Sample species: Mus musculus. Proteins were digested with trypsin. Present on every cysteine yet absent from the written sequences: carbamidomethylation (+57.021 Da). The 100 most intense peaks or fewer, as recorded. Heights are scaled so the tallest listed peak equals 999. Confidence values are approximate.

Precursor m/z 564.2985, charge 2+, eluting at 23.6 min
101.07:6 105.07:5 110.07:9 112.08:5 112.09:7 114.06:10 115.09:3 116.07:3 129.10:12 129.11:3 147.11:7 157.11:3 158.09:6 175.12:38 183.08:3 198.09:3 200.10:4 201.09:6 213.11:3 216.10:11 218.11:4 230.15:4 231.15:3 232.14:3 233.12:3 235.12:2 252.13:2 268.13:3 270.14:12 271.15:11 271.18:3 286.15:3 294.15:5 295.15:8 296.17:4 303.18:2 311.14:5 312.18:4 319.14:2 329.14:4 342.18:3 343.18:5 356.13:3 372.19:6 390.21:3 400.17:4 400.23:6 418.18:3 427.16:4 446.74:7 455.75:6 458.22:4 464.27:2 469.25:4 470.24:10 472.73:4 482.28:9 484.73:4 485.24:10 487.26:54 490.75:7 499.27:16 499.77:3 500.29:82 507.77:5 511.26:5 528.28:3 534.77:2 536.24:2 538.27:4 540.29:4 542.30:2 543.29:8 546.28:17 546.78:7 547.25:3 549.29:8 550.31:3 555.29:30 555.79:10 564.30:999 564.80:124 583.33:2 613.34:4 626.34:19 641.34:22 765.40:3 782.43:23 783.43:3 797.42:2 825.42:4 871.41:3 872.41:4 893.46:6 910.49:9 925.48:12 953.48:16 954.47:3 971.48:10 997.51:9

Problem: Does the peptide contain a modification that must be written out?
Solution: No.

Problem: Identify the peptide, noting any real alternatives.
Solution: RAGPSTAPGTGR, probability 0.99

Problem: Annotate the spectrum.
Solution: 175.12 y1; 232.14 y2; 390.21 y4; 487.26 y5; 971.48 y11; 469.25 b5; 641.34 b7; 953.48 b11; 157.11 y1-H2O; 158.09 y1-NH3; 470.24 y5-NH3; 540.29 y6-H2O; 825.42 y9-H2O; 954.47 y11-NH3; 129.11 a1; 613.34 a7; 925.48 a11; 555.29 precursor-H2O^2; 564.30 precursor^2; 198.09 GTG-H2O internal; 216.10 GTG internal; 252.13 TAP-H2O internal; 270.14 TAP internal; 112.09 imm(R-NH3); 564.80 precursor^2 iso1

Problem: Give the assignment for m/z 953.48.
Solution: The signal at m/z 953.48 is annotated b11: the first 11 residues (RAGPSTAPGTG), charge 1+.

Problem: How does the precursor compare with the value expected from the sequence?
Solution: The expected m/z is 564.2994, making the error -1.7 ppm.

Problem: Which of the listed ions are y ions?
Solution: y1, y2, y4, y5 and y11.